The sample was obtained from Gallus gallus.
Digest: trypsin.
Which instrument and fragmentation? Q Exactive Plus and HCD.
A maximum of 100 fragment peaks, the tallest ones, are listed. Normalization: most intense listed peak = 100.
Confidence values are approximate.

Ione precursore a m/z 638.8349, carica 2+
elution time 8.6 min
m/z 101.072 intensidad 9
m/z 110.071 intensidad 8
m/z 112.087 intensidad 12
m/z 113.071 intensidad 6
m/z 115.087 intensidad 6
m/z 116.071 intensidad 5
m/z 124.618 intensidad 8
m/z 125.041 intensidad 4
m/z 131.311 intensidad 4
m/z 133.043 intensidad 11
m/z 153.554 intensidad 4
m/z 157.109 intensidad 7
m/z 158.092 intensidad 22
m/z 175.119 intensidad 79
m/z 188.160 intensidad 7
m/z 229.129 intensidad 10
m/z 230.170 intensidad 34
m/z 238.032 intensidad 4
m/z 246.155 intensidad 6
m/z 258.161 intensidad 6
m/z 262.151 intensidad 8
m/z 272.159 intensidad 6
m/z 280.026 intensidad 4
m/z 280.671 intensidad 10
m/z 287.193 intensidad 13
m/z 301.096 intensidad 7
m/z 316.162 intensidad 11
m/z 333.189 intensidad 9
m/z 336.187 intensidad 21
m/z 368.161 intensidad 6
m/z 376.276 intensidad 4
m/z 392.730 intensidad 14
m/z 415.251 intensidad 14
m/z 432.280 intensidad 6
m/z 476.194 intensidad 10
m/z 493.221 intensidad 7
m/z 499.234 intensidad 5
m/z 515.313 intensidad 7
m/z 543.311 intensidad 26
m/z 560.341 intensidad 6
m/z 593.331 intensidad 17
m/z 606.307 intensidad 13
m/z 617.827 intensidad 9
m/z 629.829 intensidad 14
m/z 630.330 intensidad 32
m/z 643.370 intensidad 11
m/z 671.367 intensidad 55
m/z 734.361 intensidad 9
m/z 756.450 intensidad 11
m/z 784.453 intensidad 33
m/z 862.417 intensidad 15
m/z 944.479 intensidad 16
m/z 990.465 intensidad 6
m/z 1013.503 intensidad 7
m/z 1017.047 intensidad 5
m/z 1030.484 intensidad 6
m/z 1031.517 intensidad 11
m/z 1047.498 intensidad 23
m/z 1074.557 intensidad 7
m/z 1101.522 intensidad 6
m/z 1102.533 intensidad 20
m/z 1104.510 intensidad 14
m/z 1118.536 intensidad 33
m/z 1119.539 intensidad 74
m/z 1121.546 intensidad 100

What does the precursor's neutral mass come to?
The m/z less the proton mass (1.00728), all multiplied by 2, is 1275.655 Da.

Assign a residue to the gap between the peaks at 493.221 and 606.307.
Gap of 113.086 observed, consistent with residue mass 113.084 for leucine or isoleucine (L/I).

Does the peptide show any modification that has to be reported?
Yes, report a TMT 6/10/11-plex tag on the N-terminus and carbamidomethylation on C6.

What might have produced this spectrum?
1. [TMT6plex]-GQQQLC[Carbamidomethyl]SAR, probability 99%

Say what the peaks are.
175.119 -> y1, 246.155 -> y2, 333.189 -> y3, 493.221 -> y4, 606.307 -> y5, 734.361 -> y6, 862.417 -> y7, 990.465 -> y8, 287.193 -> b1, 415.251 -> b2, 543.311 -> b3, 671.367 -> b4, 784.453 -> b5, 944.479 -> b6, 1031.517 -> b7, 157.109 -> y1-18, 158.092 -> y1-17, 229.129 -> y2-17, 316.162 -> y3-17, 476.194 -> y4-17, 1013.503 -> b7-18, 515.313 -> a3, 643.370 -> a4, 629.829 -> precursor-18^2, 630.330 -> precursor-17^2, 101.072 -> Imm-Q, 112.087 -> Imm-R-17, 133.043 -> Imm-C(cam), 230.170 -> cleaved tag